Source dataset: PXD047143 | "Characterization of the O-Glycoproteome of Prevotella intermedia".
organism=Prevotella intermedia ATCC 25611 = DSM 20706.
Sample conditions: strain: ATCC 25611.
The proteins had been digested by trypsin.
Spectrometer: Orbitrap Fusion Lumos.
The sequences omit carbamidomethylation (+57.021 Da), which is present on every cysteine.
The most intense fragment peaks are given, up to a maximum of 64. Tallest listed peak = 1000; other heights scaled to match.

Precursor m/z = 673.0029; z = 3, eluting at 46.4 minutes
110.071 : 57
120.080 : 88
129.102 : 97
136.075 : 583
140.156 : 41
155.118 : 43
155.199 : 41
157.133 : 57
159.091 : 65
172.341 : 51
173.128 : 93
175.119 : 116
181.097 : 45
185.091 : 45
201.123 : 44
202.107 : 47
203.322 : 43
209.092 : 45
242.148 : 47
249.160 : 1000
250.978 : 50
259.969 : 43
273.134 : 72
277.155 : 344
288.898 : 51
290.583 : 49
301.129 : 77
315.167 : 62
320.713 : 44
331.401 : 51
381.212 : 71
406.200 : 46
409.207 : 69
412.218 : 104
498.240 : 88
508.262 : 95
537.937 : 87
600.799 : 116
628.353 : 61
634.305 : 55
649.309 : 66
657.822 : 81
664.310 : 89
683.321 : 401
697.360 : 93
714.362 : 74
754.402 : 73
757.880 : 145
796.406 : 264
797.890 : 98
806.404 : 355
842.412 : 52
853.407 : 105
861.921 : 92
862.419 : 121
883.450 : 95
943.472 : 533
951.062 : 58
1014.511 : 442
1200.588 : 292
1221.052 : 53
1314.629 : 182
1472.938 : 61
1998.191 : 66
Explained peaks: 175.119 is y1 +R, 181.097 is y3 2+ +EG, 498.240 is y4 +H, 683.321 is y6 +GQ, 796.406 is y7 +L, 943.472 is y8 +F, 1014.511 is y9 +A, 1200.588 is y10 +W, 600.799 is y10 2+, 1314.629 is y11 +N, 657.822 is y11 2+, 714.362 is y12 2+ +I, 757.880 is y13 2+ +S, 806.404 is y14 2+ +P, 537.937 is y14 3+, 277.155 is b2 +YI, 406.200 is b3 +E, 649.309 is y11-NH3 2+, 797.890 is y14-NH3 2+, 861.921 is y15-H2O 2+, 862.419 is y15-NH3 2+, 249.160 is a2, 173.128 is SI-CO internal, 185.091 is PS internal, 201.123 is SI internal, 273.134 is NW-CO internal, 301.129 is NW internal, 315.167 is SIN internal, 412.218 is PSIN internal, 110.071 is H immonium, 120.080 is F immonium, 136.075 is Y immonium, 159.091 is W immonium
Best candidate: YIEPSINWAFLGQHEGR
Conf.: 99%
Modified residues: none
Share of listed intensity explained: 77%
Bonds covered: 13 of 16
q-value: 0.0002
Neutral mass: 2015.987 Da
Specificity: one end was not made by the enzyme